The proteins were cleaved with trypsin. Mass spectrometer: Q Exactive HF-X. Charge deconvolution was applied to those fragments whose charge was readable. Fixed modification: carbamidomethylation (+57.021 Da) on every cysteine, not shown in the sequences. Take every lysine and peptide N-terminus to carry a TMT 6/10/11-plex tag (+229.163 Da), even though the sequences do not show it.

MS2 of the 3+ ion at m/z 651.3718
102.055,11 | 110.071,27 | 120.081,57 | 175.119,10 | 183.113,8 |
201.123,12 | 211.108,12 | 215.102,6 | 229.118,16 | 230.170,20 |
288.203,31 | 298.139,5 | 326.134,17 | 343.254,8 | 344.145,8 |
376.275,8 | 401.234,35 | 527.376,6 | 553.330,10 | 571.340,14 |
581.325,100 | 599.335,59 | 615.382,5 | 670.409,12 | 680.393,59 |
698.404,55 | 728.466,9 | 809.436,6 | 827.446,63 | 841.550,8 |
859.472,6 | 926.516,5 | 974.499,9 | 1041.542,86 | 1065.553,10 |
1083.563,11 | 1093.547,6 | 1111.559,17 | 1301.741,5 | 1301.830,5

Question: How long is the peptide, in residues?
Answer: Its length is 16 residues.

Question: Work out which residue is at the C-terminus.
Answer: Arginine [R].

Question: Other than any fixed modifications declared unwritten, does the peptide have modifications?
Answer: Modified: yes (deamidation on N8).

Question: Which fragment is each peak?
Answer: 175.12 is y1 +R, 288.20 is y2 +L, 615.38 is y5 +LVD, 728.47 is y6 +I, 841.55 is y7 +L, 343.25 is b1 +I, 859.47 is b7, 974.50 is b8 +N(deam), 1111.56 is b9 +H, 1093.55 is b9-H2O, 1083.56 is a9, 110.07 is H immonium, 230.17 is whole tag

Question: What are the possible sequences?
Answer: IVTGGSDN(deam)HLILVDLR
Reliability: near certain, 98%

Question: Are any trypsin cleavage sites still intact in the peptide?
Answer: Count: 0.

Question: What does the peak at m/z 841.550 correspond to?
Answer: The signal at m/z 841.550 is annotated y7: the last 7 residues (LILVDLR), charge 1+.

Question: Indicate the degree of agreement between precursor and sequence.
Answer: The expected m/z is 651.3720, making the error -0.3 ppm.

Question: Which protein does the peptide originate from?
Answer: Serine hydroxymethyltransferase, cytosolic (SHMT1, P34896), residues 349 to 364.